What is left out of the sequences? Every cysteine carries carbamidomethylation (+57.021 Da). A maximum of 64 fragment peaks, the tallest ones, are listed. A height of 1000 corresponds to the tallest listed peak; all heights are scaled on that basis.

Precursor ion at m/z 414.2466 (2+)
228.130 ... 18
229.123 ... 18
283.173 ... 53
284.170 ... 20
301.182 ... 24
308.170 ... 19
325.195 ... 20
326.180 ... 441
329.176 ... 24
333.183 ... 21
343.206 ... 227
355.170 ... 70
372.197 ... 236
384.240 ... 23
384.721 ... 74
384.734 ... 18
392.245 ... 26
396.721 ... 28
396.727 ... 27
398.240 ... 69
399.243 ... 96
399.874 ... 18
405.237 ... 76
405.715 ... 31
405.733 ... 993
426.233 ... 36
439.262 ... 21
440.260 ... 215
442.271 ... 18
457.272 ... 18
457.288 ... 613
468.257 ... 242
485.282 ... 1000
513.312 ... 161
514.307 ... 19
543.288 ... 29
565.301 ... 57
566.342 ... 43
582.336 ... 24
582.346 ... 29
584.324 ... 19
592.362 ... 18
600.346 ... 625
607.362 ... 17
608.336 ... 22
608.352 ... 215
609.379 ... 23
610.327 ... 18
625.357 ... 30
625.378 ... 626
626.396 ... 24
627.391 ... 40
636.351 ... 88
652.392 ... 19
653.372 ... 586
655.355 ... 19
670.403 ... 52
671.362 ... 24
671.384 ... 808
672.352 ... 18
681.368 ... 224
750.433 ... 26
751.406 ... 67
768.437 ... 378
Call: RASGIPAR, 99%
Modifications: none | Chemical formula: C34H62N14O10 | Theoretical neutral mass: 826.4773 Da | Mass error: +1.6 ppm | Explained intensity: 75% | Backbone bonds with an ion: 7 of 7 | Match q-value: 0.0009 | Species: Candidatus Lokiarchaeum | Neutral mass: 826.479 Da | Cleavage: one end was not made by the enzyme | Order not fixed by the main ion series: none
Fragment annotation: y3-H2O (325.195); y3-NH3 (326.180); y3 (343.206); b4-NH3 (355.170); b4 (372.197); precursor-H2O++ (405.237); precursor-NH3++ (405.733); y4-NH3 (439.262); a5 (457.288); b5-NH3 (468.257); b5 (485.282); y5 (513.312); b6-NH3 (565.301); b6 (582.336); y6 (600.346); a7 (625.378); b7-NH3 (636.351); b7 (653.372); y7 (671.384)

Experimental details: The sample was obtained from Candidatus Lokiarchaeum ossiferum. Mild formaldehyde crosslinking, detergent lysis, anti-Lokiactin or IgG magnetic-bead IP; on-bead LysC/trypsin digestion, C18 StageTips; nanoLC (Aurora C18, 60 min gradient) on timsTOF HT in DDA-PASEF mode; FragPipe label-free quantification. Sample conditions: material: formaldehyde-crosslinked cell lysate; treatment: IgG beads (control); extract: immunoprecipitation, on-bead digest. The enzyme used for digestion was trypsin. Tandem mass spectra were obtained on timsTOF HT.